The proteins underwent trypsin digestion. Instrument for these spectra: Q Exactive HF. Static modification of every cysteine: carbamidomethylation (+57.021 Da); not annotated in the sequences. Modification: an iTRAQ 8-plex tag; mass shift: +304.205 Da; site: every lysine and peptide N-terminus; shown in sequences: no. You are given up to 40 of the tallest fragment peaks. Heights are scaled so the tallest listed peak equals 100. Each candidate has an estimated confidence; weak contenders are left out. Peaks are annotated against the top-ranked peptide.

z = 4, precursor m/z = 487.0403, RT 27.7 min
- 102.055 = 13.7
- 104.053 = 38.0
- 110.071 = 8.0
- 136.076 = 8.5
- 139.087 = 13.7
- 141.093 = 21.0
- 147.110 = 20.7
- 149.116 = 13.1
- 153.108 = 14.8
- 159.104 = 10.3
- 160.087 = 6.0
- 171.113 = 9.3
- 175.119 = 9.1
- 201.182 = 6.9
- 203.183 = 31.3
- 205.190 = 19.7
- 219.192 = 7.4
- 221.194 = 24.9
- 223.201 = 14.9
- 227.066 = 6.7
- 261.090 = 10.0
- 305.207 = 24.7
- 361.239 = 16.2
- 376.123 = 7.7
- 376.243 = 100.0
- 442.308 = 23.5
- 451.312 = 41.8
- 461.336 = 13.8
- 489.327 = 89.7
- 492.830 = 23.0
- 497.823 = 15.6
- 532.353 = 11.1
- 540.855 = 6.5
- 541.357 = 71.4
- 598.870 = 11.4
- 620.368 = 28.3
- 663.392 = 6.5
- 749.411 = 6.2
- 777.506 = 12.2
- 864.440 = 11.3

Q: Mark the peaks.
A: 451.312 is y1+, 442.308 is y2++, 492.830 is y3++, 541.357 is y4++, 361.239 is y4+++, 598.870 is y5++, 663.392 is y6++, 376.243 is b1+, 489.327 is b2+, 620.368 is b3+, 749.411 is b4+, 864.440 is b5+, 532.353 is y4-H2O++, 461.336 is a2+, 261.090 is int. ME, 102.055 is imm(E), 104.053 is imm(M), 305.207 is whole tag

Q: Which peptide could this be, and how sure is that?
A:
  ALMEDPTKK (confident)